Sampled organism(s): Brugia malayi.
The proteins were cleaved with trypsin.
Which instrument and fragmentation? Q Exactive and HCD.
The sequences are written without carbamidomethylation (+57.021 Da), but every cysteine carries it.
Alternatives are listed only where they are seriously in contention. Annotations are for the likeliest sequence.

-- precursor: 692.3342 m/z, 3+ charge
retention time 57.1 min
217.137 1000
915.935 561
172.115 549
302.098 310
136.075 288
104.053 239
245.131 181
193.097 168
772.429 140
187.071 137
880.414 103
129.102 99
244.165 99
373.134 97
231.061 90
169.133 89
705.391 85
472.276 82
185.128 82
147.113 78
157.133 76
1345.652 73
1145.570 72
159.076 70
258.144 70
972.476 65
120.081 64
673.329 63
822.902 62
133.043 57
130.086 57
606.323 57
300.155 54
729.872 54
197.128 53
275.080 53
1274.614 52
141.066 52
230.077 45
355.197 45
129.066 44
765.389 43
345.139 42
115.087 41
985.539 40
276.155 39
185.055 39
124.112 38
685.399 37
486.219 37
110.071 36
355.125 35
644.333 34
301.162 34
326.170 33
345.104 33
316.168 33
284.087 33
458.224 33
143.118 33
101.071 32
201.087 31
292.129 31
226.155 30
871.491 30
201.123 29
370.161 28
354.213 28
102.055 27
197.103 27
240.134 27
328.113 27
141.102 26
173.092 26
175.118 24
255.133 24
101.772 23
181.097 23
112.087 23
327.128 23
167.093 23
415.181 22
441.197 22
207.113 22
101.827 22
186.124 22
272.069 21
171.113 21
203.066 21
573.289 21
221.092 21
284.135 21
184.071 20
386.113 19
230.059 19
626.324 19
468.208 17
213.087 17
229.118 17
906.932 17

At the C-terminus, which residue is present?
The residue is lysine (K).

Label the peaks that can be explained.
102.055 -> imm E, 104.053 -> imm M, 112.087 -> imm R-NH3, 129.102 -> y(1)-H2O, 130.086 -> y(1)-NH3, 133.043 -> imm C(cam), 147.113 -> y(1), 157.133 -> int(IA-CO), 159.076 -> int(AD-CO), 169.133 -> int(PV-CO), 173.092 -> int(AE-CO), 185.128 -> int(IA), 187.071 -> int(AD), 197.128 -> int(PV), 201.087 -> int(AE), 201.123 -> int(VE-CO), 203.066 -> int(DD-CO), 217.137 -> a(2), 229.118 -> int(VE), 231.061 -> int(DD), 245.131 -> b(2), 258.144 -> y(2)-H2O, 275.080 -> int(CN), 276.155 -> y(2), 300.155 -> int(IAD), 301.162 -> int(SGR), 302.098 -> int(ADD), 316.168 -> b(3), 326.170 -> int(PVE), 373.134 -> int(ADDA), 415.181 -> int(IADD), 472.276 -> y(4), 573.289 -> y(10)^2, 673.329 -> y(12)^2, 685.399 -> y(6), 729.872 -> y(13)^2, 765.389 -> y(14)^2, 772.429 -> y(7), 822.902 -> y(15)^2, 871.491 -> y(8), 880.414 -> y(16)^2, 906.932 -> y(17)-H2O^2, 915.935 -> y(17)^2, 972.476 -> y(18)^2, 985.539 -> y(9), 1145.570 -> y(10), 1274.614 -> y(11), 1345.652 -> y(12)

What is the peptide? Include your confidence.
MIADDALAECNVSGRPVEK
Certainty: secure, 99%

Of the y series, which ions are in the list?
y1, y2, y4, y6, y7, y8, y9, y10, y11, y12, y13, y14, y15, y16, y17 and y18.

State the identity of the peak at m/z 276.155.
That peak, m/z 276.155, is y(2): the last 2 residues (EK), charge 1+.

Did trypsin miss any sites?
None present.